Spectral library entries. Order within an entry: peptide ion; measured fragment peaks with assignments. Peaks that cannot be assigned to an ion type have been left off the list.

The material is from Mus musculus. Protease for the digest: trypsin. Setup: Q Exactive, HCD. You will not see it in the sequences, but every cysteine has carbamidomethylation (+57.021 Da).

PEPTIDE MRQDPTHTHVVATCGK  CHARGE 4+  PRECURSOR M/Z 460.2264
101.071[304] "immonium Q"
110.072[1000] "immonium H"
129.103[667] "y1-H2O"
130.086[228] "y1-NH3"
133.043[82] "immonium C(cam)"
147.113[192] "y1"
171.113[101] "int. VA"
186.123[120] "y2-H2O"
204.134[208] "y2"
211.119[98] "int. TH-CO"
224.103[77] "y4-H2O++"
239.113[129] "int. TH"
364.165[265] "y3"
465.214[260] "y4"
475.220[77] "b8-H2O++"
484.226[109] "b8++"
518.235[123] "y5-H2O"
531.235[930] "b4"
536.249[679] "y5"
543.746[185] "b9-H2O++"
546.274[132] "y10-H2O++"
552.753[627] "b9++"
574.273[139] "int. PTHTH"
593.278[79] "b10-H2O++"
602.286[166] "b10++"
635.315[418] "y6"
729.329[101] "b6"
949.425[85] "b8-H2O"
967.432[81] "b8"
Confidence: confident, 99%